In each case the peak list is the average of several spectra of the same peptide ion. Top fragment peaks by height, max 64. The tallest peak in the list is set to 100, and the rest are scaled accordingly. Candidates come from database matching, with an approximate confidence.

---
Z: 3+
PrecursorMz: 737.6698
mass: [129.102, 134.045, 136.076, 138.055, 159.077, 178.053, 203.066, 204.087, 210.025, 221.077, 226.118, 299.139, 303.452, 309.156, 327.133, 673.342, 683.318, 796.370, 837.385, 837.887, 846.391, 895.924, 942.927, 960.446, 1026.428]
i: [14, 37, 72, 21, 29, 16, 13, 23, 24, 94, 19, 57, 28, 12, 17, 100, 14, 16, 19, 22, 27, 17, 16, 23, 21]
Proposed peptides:
1. YYNNDAREPKNPQTVEASD (probable)
Mods: none
Calculated monoisotopic mass: 2209.9876 Da
Matched intensity: 66%
Bonds covered: 7 of 18
Marked peaks: y2 221.077, Imm-Y 136.076, a2 299.139, y1 134.045, internal AS 159.077, y8 846.391, y9 960.446, b14-NH3 2+ 837.887, b8 1026.428, b14-H2O 2+ 837.385, internal PQ 226.118, b2 327.133, b15 2+ 895.924, y17 2+ 942.927, b11 2+ 683.318, y2-H2O 203.066

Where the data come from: Organism(s): Escherichia coli. Fragmentation method: HCD.